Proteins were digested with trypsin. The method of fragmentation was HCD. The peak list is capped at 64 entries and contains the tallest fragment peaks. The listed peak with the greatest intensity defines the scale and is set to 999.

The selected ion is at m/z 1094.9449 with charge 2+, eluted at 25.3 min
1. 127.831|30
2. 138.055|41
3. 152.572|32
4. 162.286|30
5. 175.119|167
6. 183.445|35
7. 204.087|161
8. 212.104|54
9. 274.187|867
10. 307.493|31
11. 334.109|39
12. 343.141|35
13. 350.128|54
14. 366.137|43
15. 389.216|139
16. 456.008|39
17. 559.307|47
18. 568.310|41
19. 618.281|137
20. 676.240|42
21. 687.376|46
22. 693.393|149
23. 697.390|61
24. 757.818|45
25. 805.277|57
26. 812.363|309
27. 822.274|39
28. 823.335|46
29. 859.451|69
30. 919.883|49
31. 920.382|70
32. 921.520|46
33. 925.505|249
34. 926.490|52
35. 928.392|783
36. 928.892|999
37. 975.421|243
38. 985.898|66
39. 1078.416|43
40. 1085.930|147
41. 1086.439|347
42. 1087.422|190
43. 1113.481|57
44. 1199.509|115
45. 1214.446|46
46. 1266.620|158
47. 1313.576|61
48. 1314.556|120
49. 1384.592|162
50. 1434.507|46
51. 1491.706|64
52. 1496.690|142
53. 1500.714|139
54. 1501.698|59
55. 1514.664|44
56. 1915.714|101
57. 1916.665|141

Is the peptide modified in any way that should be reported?
None.

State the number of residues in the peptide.
19 amino acid residues.

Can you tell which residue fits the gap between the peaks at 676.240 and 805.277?
Taking the difference yields 129.037, in agreement with glutamate (E), residue mass 129.043.

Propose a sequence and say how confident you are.
MSDPNMEANSHYGHNDDVR
Probability: 99%

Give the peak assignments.
| m/z | ion |
|---|---|
| 175.119 | y1 |
| 212.104 | int(PN) |
| 274.187 | y2 |
| 334.109 | b3 |
| 343.141 | int(PNM) |
| 389.216 | y3 |
| 618.281 | y5 |
| 676.240 | b6 |
| 805.277 | b7 |
| 812.363 | y7 |
| 919.883 | y16-NH3++ |
| 920.382 | y16-NH3++ 13C |
| 928.392 | y16++ |
| 928.892 | y16++ 13C |
| 975.421 | y8 |
| 985.898 | y17++ |
| 1085.930 | precursor-H2O++ |
| 1086.439 | precursor-NH3++ |
| 1199.509 | y10 |
| 1214.446 | b11 |
| 1313.576 | y11 |
| 1384.592 | y12 |
| 1915.714 | b17 |